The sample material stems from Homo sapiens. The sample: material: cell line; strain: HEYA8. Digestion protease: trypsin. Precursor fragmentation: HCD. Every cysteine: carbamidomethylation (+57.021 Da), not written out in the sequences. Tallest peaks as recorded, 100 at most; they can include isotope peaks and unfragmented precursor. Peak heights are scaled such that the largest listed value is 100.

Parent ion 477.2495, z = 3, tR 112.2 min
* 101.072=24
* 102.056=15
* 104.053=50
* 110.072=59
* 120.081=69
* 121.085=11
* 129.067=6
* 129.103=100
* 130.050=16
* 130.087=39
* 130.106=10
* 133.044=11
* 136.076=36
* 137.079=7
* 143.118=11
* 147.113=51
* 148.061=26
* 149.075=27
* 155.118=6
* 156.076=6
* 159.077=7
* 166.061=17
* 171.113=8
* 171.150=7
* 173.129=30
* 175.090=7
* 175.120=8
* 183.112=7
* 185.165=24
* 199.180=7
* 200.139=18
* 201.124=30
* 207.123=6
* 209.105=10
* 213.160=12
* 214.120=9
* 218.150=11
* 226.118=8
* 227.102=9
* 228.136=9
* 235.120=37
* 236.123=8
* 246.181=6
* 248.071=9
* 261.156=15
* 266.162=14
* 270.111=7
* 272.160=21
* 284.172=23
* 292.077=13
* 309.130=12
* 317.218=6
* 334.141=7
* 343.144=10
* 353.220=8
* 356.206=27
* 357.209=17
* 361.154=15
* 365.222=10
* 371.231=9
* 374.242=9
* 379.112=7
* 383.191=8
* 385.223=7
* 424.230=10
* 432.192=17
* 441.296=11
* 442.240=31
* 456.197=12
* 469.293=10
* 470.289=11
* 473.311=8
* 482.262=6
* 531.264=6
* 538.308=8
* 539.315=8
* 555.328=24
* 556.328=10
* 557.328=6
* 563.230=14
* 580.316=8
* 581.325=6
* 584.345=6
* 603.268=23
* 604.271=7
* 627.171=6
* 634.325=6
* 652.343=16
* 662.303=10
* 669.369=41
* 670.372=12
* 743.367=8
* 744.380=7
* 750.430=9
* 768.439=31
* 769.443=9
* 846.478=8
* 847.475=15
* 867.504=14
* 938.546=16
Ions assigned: 147.11 is y1, 284.17 is y2, 385.22 is y3, 442.24 is y4, 555.33 is y5, 669.37 is y6, 768.44 is y7, 867.50 is y8, 938.55 is y9, 292.08 is b2, 379.11 is b3, 563.23 is b5, 662.30 is b6, 129.10 is y1-H2O, 130.09 is y1-NH3, 266.16 is y2-H2O, 424.23 is y4-H2O, 538.31 is y5-NH3, 652.34 is y6-NH3, 750.43 is y7-H2O, 743.37 is b7-H2O, 272.16 is internal SLA, 343.14 is internal CSL-H2O, 361.15 is internal CSL, 371.23 is internal SLAV, 432.19 is internal CSLA, 104.05 is Imm-M, 110.07 is Imm-H, 133.04 is Imm-C(cam), 130.11 is y1-H2O+i, 556.33 is y5+i, 557.33 is y5+2i, 670.37 is y6+i, 769.44 is y7+i
Best hit: MCSLAVVNLGTHK 99%
Formula: C60H104N18O18S2
Protein match: Gem-associated protein 4 (GEMIN4, P57678)
Measured neutral mass: 1428.727 Da